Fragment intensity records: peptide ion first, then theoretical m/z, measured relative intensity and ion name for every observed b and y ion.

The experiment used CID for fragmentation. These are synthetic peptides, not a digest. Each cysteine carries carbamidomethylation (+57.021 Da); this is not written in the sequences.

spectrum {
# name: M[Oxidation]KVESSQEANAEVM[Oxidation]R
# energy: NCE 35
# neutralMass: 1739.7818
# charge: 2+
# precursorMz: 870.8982
m/z	intensidade	atribuição
806.383	999	y7+
1366.590	695	y12+
1237.548	565	y11+
935.425	391	y8+
621.302	304	y5+
1150.516	304	y10+
375.206	261	b3+
550.265	217	y4+
735.345	217	y6+
1063.484	217	y9+
1465.659	217	y13+
421.223	174	y3+
504.249	174	b4+
1006.451	174	b9+
276.138	130	b2+
591.281	130	b5+
1120.494	130	b10+
1320.574	130	b12+
322.154	87	y2+
678.313	87	b6+
797.380	87	y14++
1191.531	87	b11+
}

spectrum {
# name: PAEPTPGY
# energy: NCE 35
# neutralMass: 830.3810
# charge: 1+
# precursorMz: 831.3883
m/z	intensidade	atribuição
336.155	999	y3+
534.256	859	y5+
496.240	519	b5+
298.140	220	b3+
650.314	110	b7+
663.298	90	y6+
437.203	70	y4+
395.193	30	b4+
593.293	30	b6+
}

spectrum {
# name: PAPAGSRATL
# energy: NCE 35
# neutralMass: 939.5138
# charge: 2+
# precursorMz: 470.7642
m/z	intensidade	atribuição
386.719	999	y8++
772.431	290	y8+
169.097	80	b2+
405.217	60	b9++
604.341	50	y6+
422.238	40	y9++
337.187	20	b4+
675.378	20	y7+
}

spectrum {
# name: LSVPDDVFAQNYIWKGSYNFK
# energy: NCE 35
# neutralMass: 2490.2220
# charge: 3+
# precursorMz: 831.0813
m/z	intensidade	atribuição
1096.526	999	y18++
883.438	70	y14++
1146.060	60	y19++
1189.576	40	y20++
809.904	30	y13++
932.973	30	y15++
990.486	30	y16++
1048.000	30	y17++
774.386	20	y12++
}

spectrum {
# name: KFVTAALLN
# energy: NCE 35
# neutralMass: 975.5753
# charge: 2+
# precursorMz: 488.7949
m/z	intensidade	atribuição
731.445	999	b7+
844.529	759	b8+
422.768	519	b8++
618.361	270	b6+
375.239	210	b3+
547.324	190	b5+
366.226	120	b7++
246.145	90	y2+
359.229	90	y3+
476.287	70	b4+
430.266	60	y4+
602.351	60	y6+
276.171	20	b2+
501.303	20	y5+
}

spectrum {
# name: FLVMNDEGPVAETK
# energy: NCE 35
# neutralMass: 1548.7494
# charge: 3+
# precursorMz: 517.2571
m/z	intensidade	atribuição
645.306	999	y12++
701.383	815	y7+
261.160	683	b2+
322.684	552	y6++
360.228	473	b3+
644.361	421	y6+
491.269	368	b4+
720.339	368	b6+
351.195	315	y7++
849.381	289	b7+
473.230	263	y9++
906.403	263	b8+
595.772	237	y11++
448.240	210	y4+
605.312	210	b5+
530.251	105	y10++
547.309	105	y5+
377.203	79	y3+
415.716	79	y8++
830.425	79	y8+
}

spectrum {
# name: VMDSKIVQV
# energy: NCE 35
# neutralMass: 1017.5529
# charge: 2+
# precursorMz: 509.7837
m/z	intensidade	atribuição
788.451	999	y7+
451.244	709	b8++
773.423	390	b7+
231.116	260	b2+
901.481	170	b8+
246.145	130	y2+
674.354	130	b6+
673.424	100	y6+
460.250	80	y8++
346.143	70	b3+
561.270	70	b5+
919.492	70	y8+
345.213	60	y3+
458.297	40	y4+
433.175	30	b4+
586.392	30	y5+
387.215	20	b7++
}

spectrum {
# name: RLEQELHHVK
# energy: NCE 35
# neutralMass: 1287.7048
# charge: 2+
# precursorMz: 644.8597
m/z	intensidade	atribuição
522.273	999	b8++
571.807	589	b9++
906.479	559	b7+
656.336	100	b5+
769.420	100	b6+
1043.538	100	b8+
383.240	90	y3+
633.383	70	y5+
399.235	50	b3+
453.743	50	b7++
520.299	40	y4+
890.484	40	y7+
246.181	30	y2+
527.294	20	b4+
1142.607	20	b9+
}

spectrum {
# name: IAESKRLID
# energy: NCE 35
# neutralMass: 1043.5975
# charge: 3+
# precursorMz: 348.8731
m/z	intensidade	atribuição
466.264	999	y8++
430.745	200	y7++
366.224	60	y6++
185.128	40	b2+
399.745	20	b7++
456.287	20	b8++
}

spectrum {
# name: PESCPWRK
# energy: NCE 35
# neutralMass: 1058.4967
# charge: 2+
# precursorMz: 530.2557
m/z	intensidade	atribuição
833.409	999	y6+
586.346	621	y4+
457.203	366	b7++
417.208	317	y6++
227.103	305	b2+
481.729	280	y7++
746.377	183	y5+
474.165	158	b4+
913.398	122	b7+
962.451	122	y7+
314.135	85	b3+
489.293	73	y3+
303.214	61	y2+
373.692	24	y5++
757.297	24	b6+
}

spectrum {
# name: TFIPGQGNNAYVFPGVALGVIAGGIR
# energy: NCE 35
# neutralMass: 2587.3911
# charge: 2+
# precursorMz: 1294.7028
m/z	intensidade	atribuição
1114.103	999	y23++
1179.721	280	y13+
1326.789	210	y14+
1409.685	80	b13+
1262.616	70	b12+
926.578	60	y10+
1425.858	60	y15+
1170.645	50	y24++
1588.921	50	y16+
586.367	20	y6+
742.457	20	y8+
855.541	20	y9+
1163.548	20	b11+
1659.958	20	y17+
1662.828	20	b16+
1000.485	10	b10+
1244.179	10	y25++
1945.065	10	y20+
}